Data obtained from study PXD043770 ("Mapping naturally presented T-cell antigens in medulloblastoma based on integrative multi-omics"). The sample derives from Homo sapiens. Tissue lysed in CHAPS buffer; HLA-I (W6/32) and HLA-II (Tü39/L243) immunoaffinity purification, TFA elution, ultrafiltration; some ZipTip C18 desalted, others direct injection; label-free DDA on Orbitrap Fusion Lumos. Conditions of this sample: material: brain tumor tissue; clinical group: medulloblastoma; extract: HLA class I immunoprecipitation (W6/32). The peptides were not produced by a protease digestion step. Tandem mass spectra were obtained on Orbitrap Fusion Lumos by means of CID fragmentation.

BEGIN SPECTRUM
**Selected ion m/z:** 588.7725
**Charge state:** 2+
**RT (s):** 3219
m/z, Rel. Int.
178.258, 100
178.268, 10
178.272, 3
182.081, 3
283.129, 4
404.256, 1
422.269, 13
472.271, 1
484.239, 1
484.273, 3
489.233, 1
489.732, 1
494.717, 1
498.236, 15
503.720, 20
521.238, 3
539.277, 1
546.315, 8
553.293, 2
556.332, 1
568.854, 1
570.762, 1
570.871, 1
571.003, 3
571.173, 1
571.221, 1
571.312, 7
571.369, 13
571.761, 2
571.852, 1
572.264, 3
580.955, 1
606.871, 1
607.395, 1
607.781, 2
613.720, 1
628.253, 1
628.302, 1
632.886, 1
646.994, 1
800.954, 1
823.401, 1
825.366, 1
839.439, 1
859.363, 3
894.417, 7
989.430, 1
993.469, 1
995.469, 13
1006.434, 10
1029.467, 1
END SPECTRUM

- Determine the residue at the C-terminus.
  Y (tyrosine).

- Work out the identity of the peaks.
  y1 +Y at 182.081 | y2 +T at 283.129 | y6 at 859.363 | y7 +F at 1006.434 | y7^2+ at 503.720 | b7 at 894.417 | b8 +T at 995.469 | b8^2+ at 498.236 | y7-H2O^2+ at 494.717 | b8-H2O^2+ at 489.233 | b8-H2O^2+ isotope at 489.732

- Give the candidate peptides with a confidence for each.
  AVFDKM[+15.9949]WTY
How sure: 99%
Close rivals: none

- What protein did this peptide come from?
  Glutamate receptor 2 (GRIA2, P42262), residues 686 to 694.

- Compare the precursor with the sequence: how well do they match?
  The mass error is -1.4 ppm, as the calculated m/z is 588.7733.

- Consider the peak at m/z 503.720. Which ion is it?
  It is y7^2+ at m/z 503.720: the last 7 residues (FDKMWTY), charge 2+.

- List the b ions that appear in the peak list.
  b7 and b8.